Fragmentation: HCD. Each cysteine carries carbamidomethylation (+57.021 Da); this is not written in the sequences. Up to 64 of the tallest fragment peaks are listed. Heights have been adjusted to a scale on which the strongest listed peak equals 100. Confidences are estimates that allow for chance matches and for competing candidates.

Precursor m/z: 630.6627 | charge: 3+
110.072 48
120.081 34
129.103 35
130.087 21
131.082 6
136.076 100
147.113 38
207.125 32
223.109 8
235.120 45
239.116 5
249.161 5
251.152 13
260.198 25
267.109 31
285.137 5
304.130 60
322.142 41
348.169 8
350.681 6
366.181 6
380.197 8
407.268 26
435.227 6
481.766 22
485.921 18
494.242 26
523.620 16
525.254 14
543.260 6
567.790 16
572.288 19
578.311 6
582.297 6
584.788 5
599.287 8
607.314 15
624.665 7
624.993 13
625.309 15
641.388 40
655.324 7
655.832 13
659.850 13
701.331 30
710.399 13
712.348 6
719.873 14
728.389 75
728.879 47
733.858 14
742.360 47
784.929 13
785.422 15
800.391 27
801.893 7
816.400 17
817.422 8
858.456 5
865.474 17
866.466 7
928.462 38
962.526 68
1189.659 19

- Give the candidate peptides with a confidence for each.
  1. ASYLHEVQPHSPHFLK | 99%

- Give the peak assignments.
  H immonium = 110.072 | F immonium = 120.081 | y1-H2O = 129.103 | y1-NH3 = 130.087 | a2 = 131.082 | Y immonium = 136.076 | y1 = 147.113 | internal PH-CO = 207.125 | internal PH = 235.120 | internal HE-CO = 239.116 | internal LH = 251.152 | y2 = 260.198 | internal HE = 267.109 | internal HF = 285.137 | b3-H2O = 304.130 | b3 = 322.142 | internal HEV-H2O = 348.169 | internal HEV = 366.181 | internal LHE = 380.197 | y3 = 407.268 | b4 = 435.227 | y8^2 = 481.766 | internal HEVQ = 494.242 | y13^3 = 523.620 | internal YLHE = 543.260 | b5 = 572.288 | prec-H2O^3 = 624.665 | prec-NH3^3 = 624.993 | b11^2 = 625.309 | y5 = 641.388 | y11^2 = 659.850 | b6 = 701.331 | y6-H2O = 710.399 | y12-NH3^2 = 719.873 | y12^2 = 728.389 | b13-NH3^2 = 733.858 | b13^2 = 742.360 | y13^2 = 784.929 | b7 = 800.391 | y7 = 865.474 | y14^2 = 866.466 | b8 = 928.462 | y8 = 962.526 | y10 = 1189.659